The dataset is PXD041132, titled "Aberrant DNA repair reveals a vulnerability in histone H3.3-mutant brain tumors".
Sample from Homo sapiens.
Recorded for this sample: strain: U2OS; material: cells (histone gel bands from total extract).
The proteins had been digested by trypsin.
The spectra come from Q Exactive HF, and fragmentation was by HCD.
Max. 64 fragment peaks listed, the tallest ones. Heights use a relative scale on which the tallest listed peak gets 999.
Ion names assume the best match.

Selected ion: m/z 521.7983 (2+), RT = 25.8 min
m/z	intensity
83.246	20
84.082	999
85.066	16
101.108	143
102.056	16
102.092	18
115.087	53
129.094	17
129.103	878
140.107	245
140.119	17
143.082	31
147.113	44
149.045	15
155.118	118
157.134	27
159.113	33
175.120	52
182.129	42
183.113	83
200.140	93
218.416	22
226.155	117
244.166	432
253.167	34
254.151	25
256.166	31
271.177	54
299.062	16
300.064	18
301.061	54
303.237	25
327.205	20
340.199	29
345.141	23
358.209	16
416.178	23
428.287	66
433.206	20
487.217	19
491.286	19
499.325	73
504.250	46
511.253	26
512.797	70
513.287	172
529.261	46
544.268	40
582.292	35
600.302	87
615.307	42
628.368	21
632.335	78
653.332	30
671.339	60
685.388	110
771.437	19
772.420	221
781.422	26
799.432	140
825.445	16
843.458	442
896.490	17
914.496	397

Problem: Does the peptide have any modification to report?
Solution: Yes, propionylation on K8.

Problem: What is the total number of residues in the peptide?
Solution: 10 amino acid residues.

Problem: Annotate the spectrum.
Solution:
m/z 84.08: imm. K-NH3
m/z 129.10: y1-H2O
m/z 843.46: y8
m/z 244.17: y2
m/z 914.50: y9
m/z 772.42: y7
m/z 513.29: precursor-NH3^2
m/z 101.11: a1
m/z 799.43: b8
m/z 226.16: y2-H2O
m/z 685.39: y6
m/z 200.14: b2
m/z 183.11: b2-NH3
m/z 499.33: y4
m/z 512.80: precursor-H2O^2
m/z 428.29: y3
m/z 271.18: b3
m/z 115.09: int AA-CO
m/z 147.11: y1
m/z 615.31: b7
m/z 182.13: b2-H2O
m/z 544.27: b6
m/z 253.17: b3-H2O
m/z 143.08: int AA
m/z 256.17: int AK[+56.0262]
m/z 340.20: b4-H2O
m/z 781.42: b8-H2O
m/z 254.15: b3-NH3
m/z 345.14: int ASGE
m/z 628.37: y5
m/z 771.44: a8
m/z 896.49: b9
m/z 358.21: b4
m/z 825.45: y8-H2O
m/z 102.06: imm. E

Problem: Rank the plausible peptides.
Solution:
  KAASGEAK[+56.0262]PK, fairly high

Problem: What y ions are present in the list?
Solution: y1, y2, y3, y4, y5, y6, y7, y8 and y9.